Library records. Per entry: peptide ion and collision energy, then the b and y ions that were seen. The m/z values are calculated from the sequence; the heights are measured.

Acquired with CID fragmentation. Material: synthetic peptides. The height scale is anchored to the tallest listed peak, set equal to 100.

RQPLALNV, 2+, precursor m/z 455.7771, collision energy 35
1) MZ 232.129 INT 32 "y2"
2) MZ 285.167 INT 16 "b2"
3) MZ 340.216 INT 23 "b6++"
4) MZ 345.213 INT 20 "y3"
5) MZ 397.238 INT 100 "b7++"
6) MZ 416.250 INT 12 "y4"
7) MZ 495.304 INT 18 "b4"
8) MZ 566.341 INT 42 "b5"
9) MZ 626.387 INT 15 "y6"
10) MZ 679.425 INT 57 "b6"
11) MZ 793.468 INT 18 "b7"

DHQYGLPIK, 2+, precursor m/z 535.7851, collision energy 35
1) MZ 235.670 INT 7 "y4++"
2) MZ 253.093 INT 46 "b2"
3) MZ 260.197 INT 2 "y2"
4) MZ 357.250 INT 29 "y3"
5) MZ 381.152 INT 19 "b3"
6) MZ 406.190 INT 3 "b7++"
7) MZ 470.334 INT 4 "y4"
8) MZ 478.272 INT 60 "y8++"
9) MZ 527.355 INT 100 "y5"
10) MZ 544.215 INT 5 "b4"
11) MZ 601.237 INT 4 "b5"
12) MZ 690.419 INT 45 "y6"
13) MZ 714.321 INT 30 "b6"
14) MZ 811.373 INT 2 "b7"
15) MZ 818.477 INT 50 "y7"
16) MZ 924.457 INT 13 "b8"

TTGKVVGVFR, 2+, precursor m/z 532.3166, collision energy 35
1) MZ 175.119 INT 8 "y1"
2) MZ 203.103 INT 4 "b2"
3) MZ 322.187 INT 12 "y2"
4) MZ 338.711 INT 3 "y6++"
5) MZ 388.219 INT 12 "b4"
6) MZ 402.758 INT 11 "y7++"
7) MZ 421.256 INT 6 "y3"
8) MZ 431.269 INT 57 "y8++"
9) MZ 478.277 INT 59 "y4"
10) MZ 481.793 INT 22 "y9++"
11) MZ 487.287 INT 34 "b5"
12) MZ 577.346 INT 100 "y5"
13) MZ 586.356 INT 15 "b6"
14) MZ 643.377 INT 2 "b7"
15) MZ 676.414 INT 93 "y6"
16) MZ 742.446 INT 5 "b8"
17) MZ 804.509 INT 5 "y7"
18) MZ 861.531 INT 26 "y8"
19) MZ 889.514 INT 3 "b9"

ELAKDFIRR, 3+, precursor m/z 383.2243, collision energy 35
1) MZ 175.119 INT 3 "y1"
2) MZ 243.134 INT 1 "b2"
3) MZ 296.190 INT 100 "y4++"
4) MZ 314.171 INT 1 "b3"
5) MZ 353.703 INT 12 "y5++"
6) MZ 417.751 INT 9 "y6++"
7) MZ 444.304 INT 2 "y3"
8) MZ 453.269 INT 35 "y7++"
9) MZ 487.277 INT 4 "b8++"
10) MZ 509.811 INT 1 "y8++"
11) MZ 557.293 INT 8 "b5"

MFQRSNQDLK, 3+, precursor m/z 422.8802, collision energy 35
1) MZ 147.113 INT 1 "y1"
2) MZ 252.145 INT 2 "y4++"
3) MZ 260.197 INT 25 "y2"
4) MZ 279.116 INT 8 "b2"
5) MZ 407.175 INT 20 "b3"
6) MZ 430.733 INT 2 "y7++"
7) MZ 494.762 INT 45 "y8++"
8) MZ 503.282 INT 5 "y4"
9) MZ 504.222 INT 31 "b8++"
10) MZ 560.764 INT 2 "b9++"
11) MZ 568.296 INT 100 "y9++"